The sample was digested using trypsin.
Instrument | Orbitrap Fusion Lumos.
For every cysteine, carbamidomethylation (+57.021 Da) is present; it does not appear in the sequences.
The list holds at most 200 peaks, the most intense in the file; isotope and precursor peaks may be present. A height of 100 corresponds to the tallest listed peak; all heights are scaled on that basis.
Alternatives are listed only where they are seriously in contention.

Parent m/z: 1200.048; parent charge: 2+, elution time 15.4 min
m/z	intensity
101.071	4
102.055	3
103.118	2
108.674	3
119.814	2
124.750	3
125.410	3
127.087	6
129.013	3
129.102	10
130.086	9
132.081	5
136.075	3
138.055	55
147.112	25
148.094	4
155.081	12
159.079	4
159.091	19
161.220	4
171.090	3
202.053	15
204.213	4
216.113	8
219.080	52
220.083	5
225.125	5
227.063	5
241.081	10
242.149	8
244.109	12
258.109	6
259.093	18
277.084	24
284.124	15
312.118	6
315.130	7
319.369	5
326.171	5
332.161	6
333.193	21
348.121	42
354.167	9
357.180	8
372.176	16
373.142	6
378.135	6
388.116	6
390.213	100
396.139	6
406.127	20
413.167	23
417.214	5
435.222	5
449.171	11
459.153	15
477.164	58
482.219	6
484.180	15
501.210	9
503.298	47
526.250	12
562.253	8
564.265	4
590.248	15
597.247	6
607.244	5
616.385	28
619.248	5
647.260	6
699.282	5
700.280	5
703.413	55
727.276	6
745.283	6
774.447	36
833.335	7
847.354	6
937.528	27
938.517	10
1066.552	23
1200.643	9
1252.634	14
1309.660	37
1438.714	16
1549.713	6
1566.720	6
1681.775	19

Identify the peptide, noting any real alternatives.
AM[Oxidation]EELQDQEGWEYASLIGWK
Reliability: almost certain, 99%
Could also be: none close

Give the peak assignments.
- 101.071: imm(Q)
- 102.055: imm(E)
- 129.102: y1-H2O
- 130.086: y1-NH3
- 136.075: imm(Y)
- 147.112: y1
- 155.081: b2-CH4SO
- 159.091: imm(W)
- 216.113: GW-CO internal
- 219.080: b2
- 220.083: b2+i
- 241.081: EE-H2O internal
- 242.149: LQ internal
- 244.109: GW internal
- 258.109: QE internal
- 259.093: EE internal
- 277.084: M[Oxidation]E internal
- 284.124: b3-CH4SO
- 315.130: QEG internal
- 333.193: y2
- 348.121: b3
- 354.167: EEL-H2O internal
- 372.176: EEL internal
- 388.116: M[Oxidation]EE-H2O internal
- 390.213: y3
- 406.127: M[Oxidation]EE internal
- 413.167: b4-CH4SO
- 435.222: YASL internal
- 449.171: a4
- 459.153: b4-H2O
- 477.164: b4
- 501.210: QEGW internal
- 503.298: y4
- 526.250: b5-CH4SO
- 562.253: a5
- 590.248: b5
- 616.385: y5
- 703.413: y6
- 774.447: y7
- 833.335: b7
- 1066.552: y9
- 1252.634: y10
- 1309.660: y11
- 1438.714: y12
- 1549.713: y13-NH3
- 1681.775: y14

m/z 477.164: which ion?
Ion b4 is the peak at m/z 477.164: the first 4 residues (AMEE), charge 1+.

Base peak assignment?
The peak at m/z 390.213 is y3: the last 3 residues (GWK), charge 1+.